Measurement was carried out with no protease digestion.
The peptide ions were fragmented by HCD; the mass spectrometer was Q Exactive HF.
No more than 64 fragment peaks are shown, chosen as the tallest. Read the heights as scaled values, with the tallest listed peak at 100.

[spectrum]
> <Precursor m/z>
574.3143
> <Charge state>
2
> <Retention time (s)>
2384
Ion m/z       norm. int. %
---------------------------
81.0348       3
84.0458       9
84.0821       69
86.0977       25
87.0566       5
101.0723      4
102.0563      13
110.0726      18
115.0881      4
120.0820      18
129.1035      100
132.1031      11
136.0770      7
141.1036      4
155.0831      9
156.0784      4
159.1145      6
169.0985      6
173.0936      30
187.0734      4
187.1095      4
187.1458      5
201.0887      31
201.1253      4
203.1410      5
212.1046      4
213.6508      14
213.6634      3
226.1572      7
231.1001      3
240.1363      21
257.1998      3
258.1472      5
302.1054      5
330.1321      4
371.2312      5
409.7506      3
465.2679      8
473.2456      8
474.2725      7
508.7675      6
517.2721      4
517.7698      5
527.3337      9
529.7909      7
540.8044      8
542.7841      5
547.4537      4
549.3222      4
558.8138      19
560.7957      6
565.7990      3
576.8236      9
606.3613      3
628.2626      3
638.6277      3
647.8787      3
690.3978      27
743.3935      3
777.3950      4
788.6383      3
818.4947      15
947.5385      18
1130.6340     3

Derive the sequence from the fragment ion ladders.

Precursor m/z = 574.3143, charge = 2+, neutral mass = 1146.614 Da.

Take water plus a proton (19.018) as the start and read the y series from the C-terminus:
y1 132.1031: +113.0853 = L/I
y2 203.1410: +71.0379 = A
y4 371.2312: +168.0902 = perhaps A + P (order unknown)
y5 527.3337: +156.1025 = R
y6 690.3978: +163.0641 = Y
y7 818.4947: +128.0969 = K
y8 947.5385: +129.0438 = E
From: last y ion; to: whole peptide (MH+); difference: 200.08 = perhaps A + E (order unknown)

We read the b series from the N-terminus, starting from a proton (1.007):
b2 201.0887: +200.0814 = perhaps A + E, or C + P (order unknown)
b3 330.1321: +129.0434 = E
b 777.3950: +447.2629 = an unresolved gap

That gives (200.0814 Da)EKYR(168.0902 Da)AL; these steps do not settle the rest. L stands for leucine or isoleucine, which have the same mass.

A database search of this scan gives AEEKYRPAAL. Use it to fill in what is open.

200.0814 = AE (calculated 200.080)
168.0902 = PA (calculated 168.090)
The whole peptide comes to 1146.603 Da, against 1146.614 measured.

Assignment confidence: 99%
Fragment assignments:
84.0821,immonium K-NH3
201.0887,b2
173.0936,a2
690.3978,y6
86.0977,immonium L/I
240.1363,internal PAA
947.5385,y8
818.4947,y7
102.0563,immonium E
132.1031,y1
527.3337,y5
84.0458,immonium E-H2O
473.2456,b8^2
465.2679,y8-H2O^2
529.7909,y9-H2O^2
136.0770,immonium Y
474.2725,y8^2
508.7675,b9^2
203.1410,y2
371.2312,y4
330.1321,b3
777.3950,b6
409.7506,y7^2
565.7990,precursor-NH3^2